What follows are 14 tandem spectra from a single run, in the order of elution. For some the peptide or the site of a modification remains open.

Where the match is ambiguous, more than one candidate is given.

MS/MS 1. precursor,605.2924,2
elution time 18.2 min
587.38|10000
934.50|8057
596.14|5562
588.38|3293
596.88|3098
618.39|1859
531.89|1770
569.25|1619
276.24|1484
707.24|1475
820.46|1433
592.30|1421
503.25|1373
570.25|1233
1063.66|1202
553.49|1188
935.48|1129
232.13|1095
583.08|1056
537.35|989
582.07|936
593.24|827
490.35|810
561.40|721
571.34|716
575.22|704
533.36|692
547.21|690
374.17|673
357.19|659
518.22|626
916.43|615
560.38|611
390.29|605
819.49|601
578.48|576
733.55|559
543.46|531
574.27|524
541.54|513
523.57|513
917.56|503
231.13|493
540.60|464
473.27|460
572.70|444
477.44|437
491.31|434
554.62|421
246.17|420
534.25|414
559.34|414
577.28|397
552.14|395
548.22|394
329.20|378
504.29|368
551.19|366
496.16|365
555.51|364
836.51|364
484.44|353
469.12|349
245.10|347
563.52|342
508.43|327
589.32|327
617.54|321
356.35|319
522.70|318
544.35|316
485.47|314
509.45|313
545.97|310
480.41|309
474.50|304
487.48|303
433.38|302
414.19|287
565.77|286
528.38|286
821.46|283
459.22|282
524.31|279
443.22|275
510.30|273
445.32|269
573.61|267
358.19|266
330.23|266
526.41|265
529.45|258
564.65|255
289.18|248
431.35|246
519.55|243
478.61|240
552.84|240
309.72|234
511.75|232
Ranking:
  FKNSDN(deam)EQVK	firm
Formula: C51H80N14O20
Taxon: Staphylococcus aureus
Order taken from the database: S4-D5
Annotation: y8 (934.50); p-H2O^2 (596.14); y5 (618.39); y9^2 (531.89); b2 (276.24); b6 (707.24); y7 (820.46); b5 (592.30); y4 (503.25); b9 (1063.66); y8 13C (935.48); y8-H2O (916.43); b3 (390.29); y2 (246.17); y4 13C (504.29); b7 (836.51); y7 13C (821.46)

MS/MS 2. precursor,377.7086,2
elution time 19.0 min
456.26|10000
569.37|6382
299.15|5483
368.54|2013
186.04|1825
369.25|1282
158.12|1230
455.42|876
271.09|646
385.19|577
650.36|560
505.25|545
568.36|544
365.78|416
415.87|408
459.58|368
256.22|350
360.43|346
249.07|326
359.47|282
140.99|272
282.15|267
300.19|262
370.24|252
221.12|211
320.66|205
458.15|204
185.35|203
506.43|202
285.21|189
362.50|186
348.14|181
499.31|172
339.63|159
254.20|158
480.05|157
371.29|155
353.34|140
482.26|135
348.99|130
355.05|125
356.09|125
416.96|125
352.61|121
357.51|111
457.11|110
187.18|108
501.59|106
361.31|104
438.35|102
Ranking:
  NAIAEAR(+10)	firm
Formula: C24[13C]6H53N7[15N]4O11
Taxon: Staphylococcus aureus
Order taken from the database: A6-R7
Annotation: y4 (456.26); y5 (569.37); b3 (299.15); p-H2O^2 (368.54); b2 (186.04); a2 (158.12); y3 (385.19); y2 (256.22); b3-NH3 (282.15); b4 (370.24); y6^2 (320.66); y4 13C (457.11)

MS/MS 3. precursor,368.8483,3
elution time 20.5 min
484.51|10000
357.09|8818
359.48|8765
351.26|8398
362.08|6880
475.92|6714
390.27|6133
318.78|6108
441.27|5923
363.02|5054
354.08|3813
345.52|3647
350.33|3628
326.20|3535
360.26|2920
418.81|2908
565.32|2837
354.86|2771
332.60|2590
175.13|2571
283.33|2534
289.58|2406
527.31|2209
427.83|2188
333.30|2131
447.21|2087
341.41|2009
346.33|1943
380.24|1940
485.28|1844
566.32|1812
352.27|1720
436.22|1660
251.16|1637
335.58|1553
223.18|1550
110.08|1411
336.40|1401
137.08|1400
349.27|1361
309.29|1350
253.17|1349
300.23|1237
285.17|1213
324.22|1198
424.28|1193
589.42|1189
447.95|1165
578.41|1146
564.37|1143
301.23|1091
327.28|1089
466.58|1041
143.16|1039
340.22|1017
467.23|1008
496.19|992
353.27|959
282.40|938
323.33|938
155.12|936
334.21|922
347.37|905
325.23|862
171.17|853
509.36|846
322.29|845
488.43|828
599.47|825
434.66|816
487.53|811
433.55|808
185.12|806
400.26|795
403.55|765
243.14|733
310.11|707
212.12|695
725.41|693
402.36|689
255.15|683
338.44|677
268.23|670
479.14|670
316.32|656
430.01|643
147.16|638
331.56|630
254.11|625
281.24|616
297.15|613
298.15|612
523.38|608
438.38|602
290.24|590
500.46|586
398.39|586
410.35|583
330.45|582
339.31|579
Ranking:
  HIEFHDNGK(+8)	firm
Formula: C42[13C]6H69N13[15N]2O15
Taxon: Staphylococcus aureus
Order taken from the database: none
Annotation: y8^2 (484.51); b8^2 (475.92); b6^2 (390.27); y4 (441.27); y3 (326.20); b5^2 (332.60); b4 (527.31); y7^2 (427.83); b7^2 (447.21); b3 (380.24); b2 (251.16); a2 (223.18); immonium H (110.08); y5 (578.41); y1 (155.12); y6 (725.41)

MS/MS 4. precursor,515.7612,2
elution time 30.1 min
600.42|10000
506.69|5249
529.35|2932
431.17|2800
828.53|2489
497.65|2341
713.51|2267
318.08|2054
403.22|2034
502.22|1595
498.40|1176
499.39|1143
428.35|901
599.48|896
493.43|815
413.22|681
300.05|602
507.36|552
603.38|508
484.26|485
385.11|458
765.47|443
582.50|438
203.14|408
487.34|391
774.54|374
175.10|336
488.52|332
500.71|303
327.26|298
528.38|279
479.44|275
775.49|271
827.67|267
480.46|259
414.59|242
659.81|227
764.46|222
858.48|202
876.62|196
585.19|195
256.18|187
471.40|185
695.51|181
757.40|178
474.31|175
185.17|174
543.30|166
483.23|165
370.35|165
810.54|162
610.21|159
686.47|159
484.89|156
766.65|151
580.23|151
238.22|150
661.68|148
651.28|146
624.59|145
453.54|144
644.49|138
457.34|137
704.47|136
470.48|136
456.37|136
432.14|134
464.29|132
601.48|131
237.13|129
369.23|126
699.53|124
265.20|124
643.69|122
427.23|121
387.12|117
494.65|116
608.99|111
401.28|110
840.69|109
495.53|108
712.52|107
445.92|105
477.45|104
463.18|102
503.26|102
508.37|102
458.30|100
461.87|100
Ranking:
  DSDIATTATK(+8)	firm
Formula: C35[13C]6H71N9[15N]2O19
Taxon: Staphylococcus aureus
Order taken from the database: D1-S2, A8-K10
Annotation: y6 (600.42); p-H2O^2 (506.69); y5 (529.35); b4 (431.17); y8 (828.53); y7 (713.51); b3 (318.08); a4 (403.22); b5 (502.22); y4 (428.35); b4-H2O (413.22); b3-H2O (300.05); b6 (603.38); b5-H2O (484.26); y6-H2O (582.50); b2 (203.14); a2 (175.10); y3 (327.26); b9-H2O (858.48); b4 13C (432.14); y6 13C (601.48); b5 13C (503.26)

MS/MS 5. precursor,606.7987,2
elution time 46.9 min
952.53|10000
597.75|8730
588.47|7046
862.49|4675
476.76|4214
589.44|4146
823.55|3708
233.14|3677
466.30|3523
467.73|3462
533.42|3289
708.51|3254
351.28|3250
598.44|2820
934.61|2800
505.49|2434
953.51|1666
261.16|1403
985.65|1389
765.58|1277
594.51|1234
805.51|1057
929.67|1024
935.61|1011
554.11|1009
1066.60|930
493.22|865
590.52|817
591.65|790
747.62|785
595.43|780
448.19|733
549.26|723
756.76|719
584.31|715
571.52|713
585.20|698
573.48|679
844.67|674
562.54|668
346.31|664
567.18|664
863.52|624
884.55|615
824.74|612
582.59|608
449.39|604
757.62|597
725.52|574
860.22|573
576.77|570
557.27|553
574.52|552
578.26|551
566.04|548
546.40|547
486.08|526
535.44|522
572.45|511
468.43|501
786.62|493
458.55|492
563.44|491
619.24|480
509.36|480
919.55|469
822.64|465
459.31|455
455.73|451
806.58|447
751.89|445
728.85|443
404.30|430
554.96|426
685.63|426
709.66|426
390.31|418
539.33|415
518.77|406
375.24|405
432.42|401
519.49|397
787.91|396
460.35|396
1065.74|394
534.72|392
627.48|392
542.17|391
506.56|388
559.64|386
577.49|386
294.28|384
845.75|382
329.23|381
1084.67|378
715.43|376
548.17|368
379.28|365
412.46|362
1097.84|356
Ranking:
  FIEDNKN(deam)GFK	firm
Formula: C55H81N13O18
Taxon: Staphylococcus aureus
Order taken from the database: none
Annotation: y8 (952.53); p-H2O^2 (597.75); b7 (862.49); y8^2 (476.76); y7 (823.55); a2 (233.14); y4 (466.30); y9^2 (533.42); y6 (708.51); y3 (351.28); y8-H2O (934.61); b4 (505.49); y8 13C (953.51); b2 (261.16); y5 (594.51); y7-H2O (805.51); y8-H2O 13C (935.61); b9 (1066.60); b7 13C (863.52); y7 13C (824.74); b5 (619.24); b8 (919.55); y6 13C (709.66); b3 (390.31); y9 (1065.74); b4 13C (506.56); y2 (294.28)

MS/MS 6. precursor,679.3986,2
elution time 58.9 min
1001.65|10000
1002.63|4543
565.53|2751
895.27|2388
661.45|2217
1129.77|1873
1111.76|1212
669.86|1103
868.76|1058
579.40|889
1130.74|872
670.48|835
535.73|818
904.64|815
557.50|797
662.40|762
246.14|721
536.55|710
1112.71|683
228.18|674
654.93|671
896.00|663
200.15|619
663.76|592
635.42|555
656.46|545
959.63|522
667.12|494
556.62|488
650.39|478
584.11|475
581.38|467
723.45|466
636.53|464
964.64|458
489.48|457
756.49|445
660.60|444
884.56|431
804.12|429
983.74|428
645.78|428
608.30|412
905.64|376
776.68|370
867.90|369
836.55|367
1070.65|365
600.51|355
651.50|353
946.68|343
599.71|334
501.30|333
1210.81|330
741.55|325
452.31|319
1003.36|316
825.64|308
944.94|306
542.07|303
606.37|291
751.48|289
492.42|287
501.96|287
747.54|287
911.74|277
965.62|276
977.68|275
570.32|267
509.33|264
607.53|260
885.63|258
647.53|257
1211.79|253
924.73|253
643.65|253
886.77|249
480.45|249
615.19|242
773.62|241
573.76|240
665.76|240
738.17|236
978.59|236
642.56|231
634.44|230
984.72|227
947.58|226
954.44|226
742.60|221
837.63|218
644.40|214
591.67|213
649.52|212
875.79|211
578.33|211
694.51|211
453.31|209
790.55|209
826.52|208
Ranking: none found

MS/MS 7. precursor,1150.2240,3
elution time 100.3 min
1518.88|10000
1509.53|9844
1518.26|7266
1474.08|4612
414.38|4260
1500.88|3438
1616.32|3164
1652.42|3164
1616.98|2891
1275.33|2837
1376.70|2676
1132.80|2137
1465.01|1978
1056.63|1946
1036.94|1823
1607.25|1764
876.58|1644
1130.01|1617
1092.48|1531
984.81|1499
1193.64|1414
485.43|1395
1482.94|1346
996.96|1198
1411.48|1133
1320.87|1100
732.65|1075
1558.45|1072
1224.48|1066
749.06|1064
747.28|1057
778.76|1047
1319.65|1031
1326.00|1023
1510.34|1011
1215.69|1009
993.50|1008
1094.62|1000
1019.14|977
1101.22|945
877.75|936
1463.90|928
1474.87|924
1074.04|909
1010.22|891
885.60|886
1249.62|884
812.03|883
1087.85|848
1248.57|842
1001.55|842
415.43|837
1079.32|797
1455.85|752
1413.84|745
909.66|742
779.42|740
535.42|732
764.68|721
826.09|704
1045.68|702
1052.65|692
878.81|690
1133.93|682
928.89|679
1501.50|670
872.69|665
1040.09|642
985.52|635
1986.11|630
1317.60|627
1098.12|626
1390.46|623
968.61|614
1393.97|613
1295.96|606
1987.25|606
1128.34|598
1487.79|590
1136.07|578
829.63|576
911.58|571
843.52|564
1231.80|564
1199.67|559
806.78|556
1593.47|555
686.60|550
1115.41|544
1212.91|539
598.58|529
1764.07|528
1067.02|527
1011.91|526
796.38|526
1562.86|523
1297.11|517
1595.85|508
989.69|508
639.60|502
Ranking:
  TIVFN(deam)TNHQELDGSETVVSGASC(cam)TTNSLAPVAK	tentative
  TIVFNTN(deam)HQELDGSETVVSGASC(cam)TTNSLAPVAK	speculative
  TIVFNTNHQ(deam)ELDGSETVVSGASC(cam)TTNSLAPVAK	speculative
Positional isomers that this scan does not fully resolve.
Annotation (best match): b29-H2O^2 (1509.53); b29^2 (1518.26); b28-H2O^2 (1474.08); y4 (414.38); b31^2 (1616.32); b24^2 (1275.33); y14 (1376.70); y23^2 (1132.80); b9 (1056.63); b19^2 (1036.94); b31-H2O^2 (1607.25); b18-H2O^2 or y10-NH3 (984.81); y5 (485.43); b28^2 (1482.94); y29^3 (996.96); y26-H2O^2 (1320.87); y15^2 (732.65); b23^2 (1224.48); y13 (1319.65); b25^2 (1326.00); b23-H2O^2 (1215.69); b18^2 (993.50); b21^2 (1101.22); y15 (1463.90); b16-H2O^2 (885.60); y12 (1248.57); y10 (1001.55); y4 13C (415.43); b12 (1413.84); b14^2 (779.42); b18 (1986.11); b18 13C (1987.25); b8-NH3 (911.58); y6 (598.58); y16 (1562.86)

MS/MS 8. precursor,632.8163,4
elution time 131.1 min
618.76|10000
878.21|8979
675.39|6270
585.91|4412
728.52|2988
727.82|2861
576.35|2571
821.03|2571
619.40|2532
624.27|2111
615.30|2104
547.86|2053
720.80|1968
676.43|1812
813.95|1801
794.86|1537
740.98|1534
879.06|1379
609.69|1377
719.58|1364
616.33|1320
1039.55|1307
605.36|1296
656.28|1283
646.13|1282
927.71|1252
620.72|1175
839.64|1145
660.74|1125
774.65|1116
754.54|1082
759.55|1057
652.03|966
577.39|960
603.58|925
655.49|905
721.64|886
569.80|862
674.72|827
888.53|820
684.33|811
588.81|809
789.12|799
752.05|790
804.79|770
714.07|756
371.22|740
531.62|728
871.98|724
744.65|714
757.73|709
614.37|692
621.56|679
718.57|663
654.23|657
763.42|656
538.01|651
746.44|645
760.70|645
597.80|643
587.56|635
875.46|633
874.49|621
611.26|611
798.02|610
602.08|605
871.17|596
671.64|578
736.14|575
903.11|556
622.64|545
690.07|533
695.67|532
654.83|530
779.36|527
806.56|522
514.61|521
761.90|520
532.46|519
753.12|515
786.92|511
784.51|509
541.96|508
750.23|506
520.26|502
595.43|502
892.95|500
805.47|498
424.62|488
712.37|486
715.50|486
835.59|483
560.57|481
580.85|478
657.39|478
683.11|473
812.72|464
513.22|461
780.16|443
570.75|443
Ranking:
  YQN(deam)KRPDYIGAFWNVVNWEK	tentative
  YQ(deam)NKRPDYIGAFWNVVNWEK	speculative
Positional isomers that this scan does not fully resolve.
Taxon: Staphylococcus aureus
Annotation (best match): b10^2 or b15^3 (618.76); b14^2 (878.21); y5 (675.39); b14^3 (585.91); b12^2 (727.82); y4 (576.35); b13^2 (821.03); b13^3 (547.86); y5 13C (676.43); b15^2 (927.71); y4 13C (577.39); y7 (888.53)

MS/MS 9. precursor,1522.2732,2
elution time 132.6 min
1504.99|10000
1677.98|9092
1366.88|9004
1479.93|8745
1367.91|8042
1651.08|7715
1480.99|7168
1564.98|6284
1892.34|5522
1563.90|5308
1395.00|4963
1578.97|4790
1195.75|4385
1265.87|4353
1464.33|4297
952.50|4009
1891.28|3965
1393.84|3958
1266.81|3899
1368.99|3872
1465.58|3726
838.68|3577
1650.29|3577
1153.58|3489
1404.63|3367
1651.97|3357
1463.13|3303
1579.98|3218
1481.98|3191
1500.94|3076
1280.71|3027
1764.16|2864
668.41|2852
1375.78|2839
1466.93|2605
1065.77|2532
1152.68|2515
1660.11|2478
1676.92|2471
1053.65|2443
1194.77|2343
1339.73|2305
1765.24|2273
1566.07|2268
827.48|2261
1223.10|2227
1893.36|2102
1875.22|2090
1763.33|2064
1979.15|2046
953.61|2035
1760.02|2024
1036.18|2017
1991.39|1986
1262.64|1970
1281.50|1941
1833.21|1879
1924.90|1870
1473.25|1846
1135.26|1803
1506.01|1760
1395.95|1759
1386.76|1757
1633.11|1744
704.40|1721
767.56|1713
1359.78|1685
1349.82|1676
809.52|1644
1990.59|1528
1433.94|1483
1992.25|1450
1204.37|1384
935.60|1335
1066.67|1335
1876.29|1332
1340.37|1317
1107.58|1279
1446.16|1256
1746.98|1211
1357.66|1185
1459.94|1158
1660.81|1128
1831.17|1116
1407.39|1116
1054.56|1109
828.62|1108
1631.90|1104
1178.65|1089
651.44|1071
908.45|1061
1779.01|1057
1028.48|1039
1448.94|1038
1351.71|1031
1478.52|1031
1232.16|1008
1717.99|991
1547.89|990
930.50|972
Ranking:
  VHETDTGSPEVQ(deam)IAVLTAEINAVNEHLR	speculative
  VHETDTGSPEVQIAVLTAEIN(deam)AVNEHLR	speculative
Positional isomers that this scan does not fully resolve.
Annotation (best match): b16 (1677.98); y12 (1366.88); y13 (1479.93); y12 13C (1367.91); y13 13C (1480.99); b15 (1564.98); y17 (1892.34); b13 (1395.00); y14 (1578.97); y11 (1265.87); y8 (952.50); y11 13C (1266.81); y7 (838.68); y15 (1650.29); y26^2 (1404.63); y14 13C (1579.98); y5 (668.41); y9 (1065.77); b11 (1152.68); b16-H2O (1660.11); b10 (1053.65); y10 (1194.77); b15 13C (1566.07); b8 (827.48); y17 13C (1893.36); y17-NH3 (1875.22); y16 (1763.33); b19 (1979.15); y8 13C (953.61); b13 13C (1395.95); y6 (767.56); y12-NH3 (1349.82); b8-H2O (809.52); y8-NH3 (935.60); y9 13C (1066.67); y17-NH3 13C (1876.29); b10 13C (1054.56); b8 13C (828.62); y5-NH3 (651.44); b17 (1779.01); b15-NH3 (1547.89)

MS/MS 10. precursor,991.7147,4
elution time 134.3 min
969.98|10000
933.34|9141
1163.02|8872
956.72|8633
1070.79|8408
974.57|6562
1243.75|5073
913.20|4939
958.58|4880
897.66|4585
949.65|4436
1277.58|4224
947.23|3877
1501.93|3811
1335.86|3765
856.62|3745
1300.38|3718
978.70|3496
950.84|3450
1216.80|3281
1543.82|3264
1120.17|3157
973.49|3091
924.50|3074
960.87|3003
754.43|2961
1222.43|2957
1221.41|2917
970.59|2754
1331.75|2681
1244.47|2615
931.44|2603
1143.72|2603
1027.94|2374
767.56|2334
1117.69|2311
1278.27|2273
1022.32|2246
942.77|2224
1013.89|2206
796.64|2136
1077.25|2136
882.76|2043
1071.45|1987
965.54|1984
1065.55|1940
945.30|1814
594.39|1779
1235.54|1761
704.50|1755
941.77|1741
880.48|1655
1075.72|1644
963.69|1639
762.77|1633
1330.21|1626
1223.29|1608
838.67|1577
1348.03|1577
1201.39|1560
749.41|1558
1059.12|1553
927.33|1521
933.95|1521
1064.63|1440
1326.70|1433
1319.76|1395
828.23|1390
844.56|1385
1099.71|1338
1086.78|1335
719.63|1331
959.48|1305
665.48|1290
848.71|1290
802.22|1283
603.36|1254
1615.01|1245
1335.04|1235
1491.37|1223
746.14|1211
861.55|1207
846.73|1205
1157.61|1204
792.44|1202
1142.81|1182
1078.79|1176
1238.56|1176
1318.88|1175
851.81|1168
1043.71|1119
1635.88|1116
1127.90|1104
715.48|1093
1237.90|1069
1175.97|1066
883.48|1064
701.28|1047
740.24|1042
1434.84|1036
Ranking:
  EIVTSNHFNHQEFQIISGDQDIKDALTQFENETD as its M+1 isotope	fair
Annotation: y17^2 (969.98); b20^2 (1163.02); b25^3 (956.72); b28^3 (1070.79); y25^3 (974.57); b32^3 (1243.75); b15^2 (913.20); b22^2 or b33^3 (1277.58); b14^2 (856.62); y6 (754.43); b13^2 (792.44)

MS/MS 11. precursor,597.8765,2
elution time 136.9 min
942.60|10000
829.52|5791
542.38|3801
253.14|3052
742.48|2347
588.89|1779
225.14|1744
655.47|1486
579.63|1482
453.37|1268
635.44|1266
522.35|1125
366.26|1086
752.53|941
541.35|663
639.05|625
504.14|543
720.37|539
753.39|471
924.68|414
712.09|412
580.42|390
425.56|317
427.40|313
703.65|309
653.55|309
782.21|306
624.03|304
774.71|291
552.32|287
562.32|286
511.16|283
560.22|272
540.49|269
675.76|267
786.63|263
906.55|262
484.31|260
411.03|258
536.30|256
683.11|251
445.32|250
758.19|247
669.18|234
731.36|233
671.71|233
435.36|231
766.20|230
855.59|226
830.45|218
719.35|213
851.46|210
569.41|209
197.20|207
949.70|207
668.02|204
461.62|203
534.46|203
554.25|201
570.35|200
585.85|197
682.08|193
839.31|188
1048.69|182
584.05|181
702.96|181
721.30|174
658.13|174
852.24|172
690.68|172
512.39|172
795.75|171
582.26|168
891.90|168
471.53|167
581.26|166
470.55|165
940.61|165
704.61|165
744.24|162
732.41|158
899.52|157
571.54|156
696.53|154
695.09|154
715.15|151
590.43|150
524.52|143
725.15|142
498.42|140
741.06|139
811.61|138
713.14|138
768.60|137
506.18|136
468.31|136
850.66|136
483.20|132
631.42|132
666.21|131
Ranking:
  (+26)-ILLSSLPGAAVK	tentative
Annotation: y10 (942.60); y9 (829.52); y6 (542.38); b2 (253.14); y8 (742.48); p-H2O^2 (588.89); a2 (225.14); y7 (655.47); b4 (453.37); b6-H2O (635.44); b5-H2O (522.35); b3 (366.26); y10-H2O (924.68); y5-H2O (427.40); b6 (653.55); b5 (540.49); y5 (445.32); b4-H2O (435.36); y9 13C (830.45); b10 (949.70)

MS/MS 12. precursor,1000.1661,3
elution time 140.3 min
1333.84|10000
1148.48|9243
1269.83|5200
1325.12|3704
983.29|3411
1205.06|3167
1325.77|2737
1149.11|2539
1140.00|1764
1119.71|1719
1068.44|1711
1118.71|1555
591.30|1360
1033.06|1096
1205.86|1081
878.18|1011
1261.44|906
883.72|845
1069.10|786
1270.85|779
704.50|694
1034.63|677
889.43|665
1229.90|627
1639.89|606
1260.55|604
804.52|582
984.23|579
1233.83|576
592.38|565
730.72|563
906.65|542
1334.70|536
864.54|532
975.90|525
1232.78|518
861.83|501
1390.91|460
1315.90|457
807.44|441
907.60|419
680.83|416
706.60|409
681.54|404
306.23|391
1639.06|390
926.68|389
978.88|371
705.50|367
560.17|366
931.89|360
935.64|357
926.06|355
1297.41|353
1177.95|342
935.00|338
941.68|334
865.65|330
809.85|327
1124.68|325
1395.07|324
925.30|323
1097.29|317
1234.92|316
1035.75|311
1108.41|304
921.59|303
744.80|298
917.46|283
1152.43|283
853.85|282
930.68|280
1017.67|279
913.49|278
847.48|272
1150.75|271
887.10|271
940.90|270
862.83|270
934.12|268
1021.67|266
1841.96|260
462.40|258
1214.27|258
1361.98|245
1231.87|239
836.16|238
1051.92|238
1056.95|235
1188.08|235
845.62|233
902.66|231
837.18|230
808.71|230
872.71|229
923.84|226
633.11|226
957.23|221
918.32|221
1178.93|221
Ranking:
  (cam)-YLQEIC(cam)AVDQDFVKNPDVTVEAFLK	fair
Annotation: y20^2 (1148.48); y17^2 (983.29); y21^2 (1205.06); y20-NH3^2 (1140.00); y19^2 (1068.44); y10 (1118.71); b4 (591.30); b21^2 (1261.44); b5 (704.50); b8 (1034.63); b4 13C (592.38); y13^2 (730.72); y8 (906.65); b6 (864.54); y11 (1232.78); y7 (807.44); a2 (306.23); b5 13C (705.50); b7 (935.64); b6 13C (865.65); b8 13C (1035.75); b6-NH3 (847.48); y9 (1021.67); b3 (462.40)

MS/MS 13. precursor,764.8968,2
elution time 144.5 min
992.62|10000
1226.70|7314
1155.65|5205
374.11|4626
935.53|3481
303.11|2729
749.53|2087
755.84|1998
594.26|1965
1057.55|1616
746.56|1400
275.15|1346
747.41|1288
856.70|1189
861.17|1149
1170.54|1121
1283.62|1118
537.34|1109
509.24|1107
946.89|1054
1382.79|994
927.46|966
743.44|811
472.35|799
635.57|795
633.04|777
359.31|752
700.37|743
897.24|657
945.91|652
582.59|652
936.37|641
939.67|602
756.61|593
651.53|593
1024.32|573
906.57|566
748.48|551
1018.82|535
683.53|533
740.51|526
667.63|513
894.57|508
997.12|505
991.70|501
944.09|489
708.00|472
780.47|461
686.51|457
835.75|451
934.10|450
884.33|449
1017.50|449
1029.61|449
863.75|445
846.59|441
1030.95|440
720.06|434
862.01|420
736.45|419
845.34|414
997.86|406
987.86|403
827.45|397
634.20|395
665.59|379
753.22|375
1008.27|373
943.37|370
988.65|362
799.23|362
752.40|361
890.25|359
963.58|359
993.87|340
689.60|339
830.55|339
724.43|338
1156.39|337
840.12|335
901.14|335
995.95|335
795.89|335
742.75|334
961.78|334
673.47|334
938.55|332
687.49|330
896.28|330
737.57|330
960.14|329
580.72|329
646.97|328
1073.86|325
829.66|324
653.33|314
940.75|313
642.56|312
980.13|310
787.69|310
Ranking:
  (+26)-FEAYGWNYLLVK	good
Taxon: Staphylococcus aureus
Order taken from the database: F1-E2
Annotation: y8 (992.62); y10 (1226.70); y9 (1155.65); b3 (374.11); y7 (935.53); b2 (303.11); y6 (749.53); p-H2O^2 (755.84); b5 (594.26); b8 (1057.55); a2 (275.15); b9 (1170.54); b10 (1283.62); b4 (537.34); a4 (509.24); b11 (1382.79); y4 (472.35); y5 (635.57); y3 (359.31); y7 13C (936.37); b6 (780.47); a6 (752.40)

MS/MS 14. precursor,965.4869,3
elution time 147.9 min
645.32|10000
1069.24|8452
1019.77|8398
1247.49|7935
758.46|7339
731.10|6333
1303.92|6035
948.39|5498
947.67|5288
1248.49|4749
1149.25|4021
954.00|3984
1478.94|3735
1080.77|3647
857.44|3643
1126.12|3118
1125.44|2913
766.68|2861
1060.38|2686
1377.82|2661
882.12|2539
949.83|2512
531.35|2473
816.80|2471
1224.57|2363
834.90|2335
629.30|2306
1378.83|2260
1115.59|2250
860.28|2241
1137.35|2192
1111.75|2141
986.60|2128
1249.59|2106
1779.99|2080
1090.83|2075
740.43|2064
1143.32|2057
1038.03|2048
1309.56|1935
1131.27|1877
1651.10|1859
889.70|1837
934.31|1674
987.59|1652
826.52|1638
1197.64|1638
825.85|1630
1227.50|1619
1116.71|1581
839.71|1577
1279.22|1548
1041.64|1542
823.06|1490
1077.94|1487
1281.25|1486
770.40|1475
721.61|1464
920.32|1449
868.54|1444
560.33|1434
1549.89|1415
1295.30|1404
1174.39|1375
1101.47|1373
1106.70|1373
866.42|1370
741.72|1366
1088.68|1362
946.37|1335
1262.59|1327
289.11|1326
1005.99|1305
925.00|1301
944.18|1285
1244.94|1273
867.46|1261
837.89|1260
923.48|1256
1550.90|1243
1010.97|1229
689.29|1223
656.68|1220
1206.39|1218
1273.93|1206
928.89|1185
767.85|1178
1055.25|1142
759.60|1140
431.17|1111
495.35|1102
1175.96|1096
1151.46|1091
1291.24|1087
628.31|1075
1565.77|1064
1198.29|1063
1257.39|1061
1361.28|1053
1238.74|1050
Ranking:
  (+26)-IGMISEIVHLEETATEEEVLNELNR	tentative
Annotation: y5 (645.32); b19^2 (1069.24); b18^2 (1019.77); b22^2 (1247.49); y6 (758.46); b13-H2O^2 (731.10); b23^2 (1303.92); b13 (1478.94); y7 (857.44); b14-H2O^2 (766.68); b12 (1377.82); y4 (531.35); b12 13C (1378.83); y9 (1115.59); y8 (986.60); b16 (1779.99); y8 13C (987.59); b15^2 (825.85); y21^2 or y10-NH3 (1227.50); y9 13C (1116.71); b7 (770.40); b10^2 (560.33); b14 (1549.89); y2 (289.11); b14 13C (1550.90); b12^2 (689.29); y5-NH3 (628.31)

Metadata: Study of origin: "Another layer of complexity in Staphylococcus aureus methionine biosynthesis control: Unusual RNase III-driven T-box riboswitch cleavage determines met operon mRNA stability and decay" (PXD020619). Taxon: Staphylococcus aureus subsp. aureus str. Newman. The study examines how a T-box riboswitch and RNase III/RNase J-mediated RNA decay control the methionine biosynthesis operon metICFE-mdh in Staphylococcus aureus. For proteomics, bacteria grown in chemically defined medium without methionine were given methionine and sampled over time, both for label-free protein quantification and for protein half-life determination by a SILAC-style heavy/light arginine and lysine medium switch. The proteins underwent trypsin digestion. Fragmentation type: CID. Fragment masses are of low resolution, good to about 0.5 m/z.